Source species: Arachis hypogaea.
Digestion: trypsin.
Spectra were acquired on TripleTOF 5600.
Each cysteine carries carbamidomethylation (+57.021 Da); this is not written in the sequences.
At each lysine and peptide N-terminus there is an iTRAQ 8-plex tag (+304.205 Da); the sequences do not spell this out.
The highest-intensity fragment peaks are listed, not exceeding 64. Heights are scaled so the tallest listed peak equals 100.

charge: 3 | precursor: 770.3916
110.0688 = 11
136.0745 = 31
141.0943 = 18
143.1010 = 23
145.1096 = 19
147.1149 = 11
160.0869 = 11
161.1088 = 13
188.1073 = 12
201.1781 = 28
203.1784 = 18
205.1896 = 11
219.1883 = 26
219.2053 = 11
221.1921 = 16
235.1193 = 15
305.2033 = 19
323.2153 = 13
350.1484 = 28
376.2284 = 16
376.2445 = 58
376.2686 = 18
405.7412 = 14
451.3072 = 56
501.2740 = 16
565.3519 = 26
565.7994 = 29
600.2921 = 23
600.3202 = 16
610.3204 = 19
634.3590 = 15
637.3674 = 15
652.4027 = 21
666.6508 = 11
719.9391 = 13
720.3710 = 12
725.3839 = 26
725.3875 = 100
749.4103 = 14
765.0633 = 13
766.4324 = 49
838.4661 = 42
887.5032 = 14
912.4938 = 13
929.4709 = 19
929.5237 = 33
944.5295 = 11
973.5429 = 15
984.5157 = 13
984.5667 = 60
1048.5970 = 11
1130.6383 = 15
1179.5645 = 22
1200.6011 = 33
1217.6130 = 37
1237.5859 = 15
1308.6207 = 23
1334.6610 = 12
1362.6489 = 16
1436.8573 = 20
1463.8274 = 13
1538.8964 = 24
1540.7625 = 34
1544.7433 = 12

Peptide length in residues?
14 amino acid residues.

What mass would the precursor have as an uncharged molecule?
2308.153 Da = 3 × (m/z − 1.00728).

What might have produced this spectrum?
APHDLYESYYNSNK
Confidence: 0.99

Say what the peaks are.
  725.3875 b4+
  376.2445 b1+
  766.4324 y4+
  838.4661 b5+
  1217.6130 b8+
  136.0745 immonium Y
  565.7994 b7++
  565.3519 y2+
  600.2921 b8-H2O++
  1308.6207 y8+
  652.4027 y3+
  501.2740 b6++
  1362.6489 b9-H2O+
  749.4103 y4-NH3+
  110.0688 immonium H

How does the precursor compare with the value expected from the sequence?
By calculation the m/z is 770.3935, which means an error of -2.4 ppm.